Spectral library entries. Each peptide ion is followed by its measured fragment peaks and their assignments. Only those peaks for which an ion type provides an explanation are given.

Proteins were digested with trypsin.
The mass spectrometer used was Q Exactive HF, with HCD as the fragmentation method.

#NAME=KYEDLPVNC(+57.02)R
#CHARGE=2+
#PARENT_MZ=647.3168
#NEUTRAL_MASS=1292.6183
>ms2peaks
* 101.108;11 = a1
* 136.076;16 = immonium Y
* 175.119;13 = y1
* 274.155;10 = b2-18
* 292.163;11 = b2
* 311.173;5 = internal-PVN
* 403.203;5 = b3-18
* 408.139;9 = internal-YED
* 421.207;9 = b3
* 519.208;6 = b4-17
* 536.232;11 = b4
* 621.320;9 = a5
* 628.288;11 = y5-17
* 645.313;100 = y5
* 649.320;10 = b5
* 758.395;58 = y6
* 873.426;35 = y7
* 1002.468;62 = y8
* 1165.522;56 = y9
Assignment confidence: 0.99

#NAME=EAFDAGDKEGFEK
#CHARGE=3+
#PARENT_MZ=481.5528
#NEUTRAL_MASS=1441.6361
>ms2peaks
* 101.071;2 = internal-AG-28
* 101.108;1 = immonium K
* 102.055;10 = a1
* 120.081;100 = immonium F
* 129.066;2 = internal-AG
* 129.102;23 = y1-18
* 130.087;11 = y1-17
* 147.113;17 = y1
* 159.076;11 = internal-DA-28
* 173.092;7 = a2
* 183.077;8 = b2-18
* 187.072;7 = internal-DA
* 191.118;4 = internal-AF-28
* 201.087;2 = b2
* 219.113;2 = internal-AF
* 235.108;7 = internal-FD-28
* 244.092;2 = internal-DAG
* 244.129;2 = internal-DK
* 258.145;6 = y2-18
* 263.103;12 = internal-FD
* 276.155;4 = y2
* 330.146;1 = b3-18
* 334.140;2 = internal-AFD
* 360.683;1 = y6-17^2
* 369.194;2 = y6^2
* 426.710;2 = y7^2
* 445.170;2 = b4-18
* 455.219;12 = y8^2
* 490.738;21 = y9^2
* 539.243;3 = y10-18^2
* 548.250;16 = y10^2
* 591.279;2 = y5-18
* 609.288;6 = y5
* 612.781;2 = y11-18^2
* 613.274;1 = y11-17^2
* 621.786;5 = y11^2
* 737.379;4 = y6
* 834.359;2 = b8
* 852.402;2 = y7
* 891.411;1 = y8-18
* 909.436;8 = y8
* 980.467;4 = y9
Assignment confidence: 0.99

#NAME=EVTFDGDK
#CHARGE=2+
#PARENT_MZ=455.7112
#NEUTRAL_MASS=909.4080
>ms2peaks
* 102.055;42 = a1
* 120.081;61 = immonium F
* 129.103;52 = y1-18
* 130.087;26 = y1-17
* 147.113;52 = y1
* 201.124;100 = a2
* 211.108;15 = b2-18
* 221.129;59 = internal-TF-28
* 229.118;11 = b2
* 244.129;4 = y2-18
* 249.124;11 = internal-TF
* 262.141;16 = y2
* 263.103;5 = internal-FD
* 288.083;5 = internal-DGD
* 291.132;3 = y5^2
* 312.155;19 = b3-18
* 319.161;55 = y3
* 341.656;7 = y6^2
* 416.179;8 = y4-18
* 417.161;6 = y4-17
* 434.188;87 = y4
* 563.246;5 = y5-18
* 581.256;45 = y5
* 664.294;7 = y6-18
* 682.305;52 = y6
Assignment confidence: 0.99

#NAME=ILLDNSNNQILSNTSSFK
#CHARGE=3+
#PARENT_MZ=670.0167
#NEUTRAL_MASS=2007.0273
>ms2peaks
* 101.071;21 = immonium Q
* 120.081;7 = immonium F
* 129.103;13 = y1-18
* 130.086;3 = y1-17
* 147.113;14 = y1
* 173.128;32 = internal-LS-28
* 199.181;83 = a2
* 201.123;11 = internal-LS
* 202.083;8 = internal-NS
* 216.098;6 = internal-NT
* 227.175;74 = b2
* 229.092;4 = internal-NN
* 230.079;4 = internal-DN
* 243.109;8 = internal-NQ
* 294.182;15 = y2
* 303.131;6 = internal-SNT
* 340.259;6 = b3
* 381.212;13 = y3
* 455.284;5 = b4
* 468.246;14 = y4
* 639.331;4 = b6-17
* 656.358;4 = b6
* 666.307;6 = y6-17
* 683.336;17 = y6
* 753.352;6 = y7-17
* 770.367;72 = y7
* 865.428;4 = y8-18
* 866.447;5 = b8-18
* 867.412;9 = b8-17
* 883.452;100 = y8
* 995.475;10 = b9-17
* 996.530;24 = y9
* 1012.492;15 = b9
* 1125.583;5 = b10
Assignment confidence: 0.99

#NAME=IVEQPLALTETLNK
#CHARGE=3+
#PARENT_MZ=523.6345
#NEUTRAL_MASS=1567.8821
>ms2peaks
* 101.071;23 = immonium Q
* 102.055;20 = immonium E
* 129.102;52 = y1-18
* 147.113;23 = y1
* 185.165;100 = a2
* 213.160;64 = b2
* 244.130;10 = y2-17
* 261.155;50 = y2
* 282.181;24 = internal-PLA
* 329.183;12 = internal-TLN
* 342.204;15 = b3
* 353.188;8 = y6^2
* 357.175;15 = internal-VEQ
* 374.240;18 = y3
* 395.266;17 = internal-PLAL
* 445.229;7 = internal-LTET
* 457.278;8 = y4-18
* 470.262;41 = b4
* 475.287;33 = y4
* 567.312;22 = b5
* 586.327;7 = y5-18
* 604.330;31 = y5
* 605.342;10 = y11-18^2
* 680.392;9 = b6
* 705.378;57 = y6
* 751.431;18 = b7
* 818.456;22 = y7
* 871.482;14 = y8-18
* 889.496;43 = y8
* 984.572;8 = y9-18
* 1099.623;9 = y10
Assignment confidence: 0.99